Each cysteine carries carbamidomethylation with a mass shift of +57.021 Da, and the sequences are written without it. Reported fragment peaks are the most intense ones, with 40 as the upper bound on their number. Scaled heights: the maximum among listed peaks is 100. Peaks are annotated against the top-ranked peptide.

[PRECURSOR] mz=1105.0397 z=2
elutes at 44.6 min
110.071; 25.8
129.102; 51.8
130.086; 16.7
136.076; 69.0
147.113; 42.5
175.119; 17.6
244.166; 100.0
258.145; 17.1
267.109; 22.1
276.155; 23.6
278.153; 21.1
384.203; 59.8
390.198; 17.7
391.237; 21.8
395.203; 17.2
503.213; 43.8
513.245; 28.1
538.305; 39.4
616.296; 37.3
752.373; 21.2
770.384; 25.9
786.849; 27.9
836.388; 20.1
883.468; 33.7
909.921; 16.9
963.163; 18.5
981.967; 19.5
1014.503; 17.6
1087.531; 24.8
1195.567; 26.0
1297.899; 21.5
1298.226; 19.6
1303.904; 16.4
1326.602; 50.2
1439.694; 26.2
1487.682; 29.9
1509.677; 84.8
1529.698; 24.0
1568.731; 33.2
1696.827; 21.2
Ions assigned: 147.113 -> y1 | 278.153 -> y2 | 391.237 -> y3 | 538.305 -> y4 | 1195.567 -> y10 | 1326.602 -> y11 | 1439.694 -> y12 | 1568.731 -> y13 | 1696.827 -> y14 | 981.967 -> y16++ | 384.203 -> b3 | 513.245 -> b4 | 770.384 -> b6 | 883.468 -> b7 | 1014.503 -> b8 | 786.849 -> b13++ | 836.388 -> b14++ | 909.921 -> b15++ | 129.102 -> y1-H2O | 130.086 -> y1-NH3 | 752.373 -> b6-H2O | 258.145 -> internal-EK | 267.109 -> internal-HE | 395.203 -> internal-HEK | 110.071 -> imm(H)
Best match: FVHEKEIMAEDDQVFLMK
How sure: very high, 99%
PTMs: none | Chemical formula: C99H153N23O30S2 | Theoretical neutral mass: 2208.0595 Da | Protein: Cytoplasmic dynein 1 light intermediate chain 1 (DYNC1LI1, Q9Y6G9) | Taxon: Homo sapiens

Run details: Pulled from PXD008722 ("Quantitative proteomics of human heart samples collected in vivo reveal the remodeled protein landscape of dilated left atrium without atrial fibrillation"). Sample: Homo sapiens. Conditions of this sample: material: right atrium biopsy; clinical group: mitral valve regurgitation; fraction: 10. Proteolysis: trypsin. Data were collected with HCD fragmentation on Q Exactive.